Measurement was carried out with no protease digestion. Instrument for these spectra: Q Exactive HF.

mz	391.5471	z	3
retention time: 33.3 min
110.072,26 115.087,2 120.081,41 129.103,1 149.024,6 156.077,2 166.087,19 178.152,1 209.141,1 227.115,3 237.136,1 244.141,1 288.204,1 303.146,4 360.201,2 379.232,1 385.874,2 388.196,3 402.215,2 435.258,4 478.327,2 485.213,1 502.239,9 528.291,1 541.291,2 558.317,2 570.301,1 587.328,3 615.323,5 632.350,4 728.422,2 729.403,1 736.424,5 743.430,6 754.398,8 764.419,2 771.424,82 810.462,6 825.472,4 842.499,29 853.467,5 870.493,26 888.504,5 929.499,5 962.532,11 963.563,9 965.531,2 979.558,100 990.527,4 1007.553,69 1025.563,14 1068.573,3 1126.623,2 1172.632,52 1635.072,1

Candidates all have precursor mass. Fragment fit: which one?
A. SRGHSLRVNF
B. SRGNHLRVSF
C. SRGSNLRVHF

C (SRGSNLRVHF). Matches (b and y ions) = 4 for A, 4 for B and 12 for C.

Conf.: very strong
Fragment ions:
mz,ion
110.072,immonium H
120.081,immonium F
166.087,y1
209.141,VH-CO internal
227.115,b2-NH3
237.136,VH internal
244.141,b2
303.146,y2
360.201,a4
385.874,precursor-NH3 3+
388.196,b4
402.215,y3
485.213,b5-NH3
502.239,b5
541.291,y4-NH3
558.317,y4
587.328,a6
615.323,b6
743.430,a7
754.398,b7-NH3
771.424,b7
842.499,a8
853.467,b8-NH3
870.493,b8
929.499,y8
979.558,a9
990.527,b9-NH3
1007.553,b9
1068.573,y9-NH3
1172.632,precursor